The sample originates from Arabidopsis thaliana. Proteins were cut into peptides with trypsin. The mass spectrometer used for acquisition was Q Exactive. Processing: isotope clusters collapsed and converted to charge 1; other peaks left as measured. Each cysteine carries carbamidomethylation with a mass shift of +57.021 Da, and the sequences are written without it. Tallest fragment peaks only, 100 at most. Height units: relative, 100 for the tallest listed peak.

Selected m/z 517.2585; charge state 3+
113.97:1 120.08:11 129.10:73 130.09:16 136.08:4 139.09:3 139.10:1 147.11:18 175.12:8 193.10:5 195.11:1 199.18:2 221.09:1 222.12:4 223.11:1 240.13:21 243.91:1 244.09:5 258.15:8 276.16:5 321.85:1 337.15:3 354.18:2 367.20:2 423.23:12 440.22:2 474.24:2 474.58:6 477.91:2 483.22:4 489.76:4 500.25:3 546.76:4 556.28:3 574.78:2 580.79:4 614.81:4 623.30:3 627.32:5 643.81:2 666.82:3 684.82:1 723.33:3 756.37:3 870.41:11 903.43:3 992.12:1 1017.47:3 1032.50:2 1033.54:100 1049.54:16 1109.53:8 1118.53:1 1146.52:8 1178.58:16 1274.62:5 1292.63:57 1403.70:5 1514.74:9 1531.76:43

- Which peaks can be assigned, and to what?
  147.11 [y1 +K] | 276.16 [y2 +E] | 423.23 [y3 +F] | 723.33 [y6 +GQD] | 440.22 [y7++ +R] | 489.76 [y8++ +V] | 1049.54 [y9 +A] | 1178.58 [y10 +E] | 1292.63 [y11 +N] | 258.15 [b2 +EK] | 1274.62 [b11] | 129.10 [y1-H2O] | 130.09 [y1-NH3] | 580.79 [y10-H2O++] | 1403.70 [y12-NH3] | 240.13 [b2-H2O] | 354.18 [b3-H2O] | 483.22 [b4-H2O] | 1109.53 [b10-H2O] | 120.08 [imm(F)]

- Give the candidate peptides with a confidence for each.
  - EKNEAVRGQDFEK (0.99)

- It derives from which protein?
  Chaperone protein ClpC1, chloroplastic (CLPC1, Q9FI56), residues 520 to 532.

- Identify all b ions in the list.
  b2 and b11.

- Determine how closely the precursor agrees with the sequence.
  The m/z should be 517.2584 in theory, so the error is +0.3 ppm.

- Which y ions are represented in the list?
  y1, y2, y3, y6, y7, y8, y9, y10 and y11.